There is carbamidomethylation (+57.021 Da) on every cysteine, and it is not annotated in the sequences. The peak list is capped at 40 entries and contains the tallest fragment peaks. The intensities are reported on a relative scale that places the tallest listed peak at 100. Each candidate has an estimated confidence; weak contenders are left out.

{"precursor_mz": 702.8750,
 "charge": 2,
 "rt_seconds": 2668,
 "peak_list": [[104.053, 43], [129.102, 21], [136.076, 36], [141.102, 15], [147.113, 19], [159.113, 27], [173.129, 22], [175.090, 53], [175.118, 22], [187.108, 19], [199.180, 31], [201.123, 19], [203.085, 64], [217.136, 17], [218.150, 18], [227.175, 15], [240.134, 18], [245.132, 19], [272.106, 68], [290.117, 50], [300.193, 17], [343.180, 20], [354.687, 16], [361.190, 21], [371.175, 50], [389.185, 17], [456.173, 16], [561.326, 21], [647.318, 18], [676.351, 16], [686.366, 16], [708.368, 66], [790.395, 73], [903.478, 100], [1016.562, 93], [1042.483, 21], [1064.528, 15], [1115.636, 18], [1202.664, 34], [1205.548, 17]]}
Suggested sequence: MASVLLNDTEIAK [firm, 99%]
Formula: C60H105N15O21S
Explained intensity: 72%
Taxon: Psylliodes chrysocephalus
Measured neutral mass: 1403.735 Da
Annotation:
903.48 → y8
1016.56 → y9
790.40 → y7
272.11 → b3-H2O
203.09 → b2
175.09 → a2
371.18 → b4-H2O
290.12 → b3
104.05 → imm. M
1202.66 → y11
199.18 → LL-CO internal
159.11 → SV-CO internal
129.10 → y1-H2O
561.33 → y5
361.19 → a4
147.11 → y1
201.12 → y2-NH3
187.11 → SV internal
1115.64 → y10
218.15 → y2
300.19 → SVL internal
389.19 → b4
676.35 → y6
227.18 → LL internal

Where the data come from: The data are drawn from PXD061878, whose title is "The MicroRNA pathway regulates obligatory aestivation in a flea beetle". Sample source (organism): Psylliodes chrysocephalus. For digestion, trypsin was used. MS instrument: Q Exactive | fragmentation: HCD.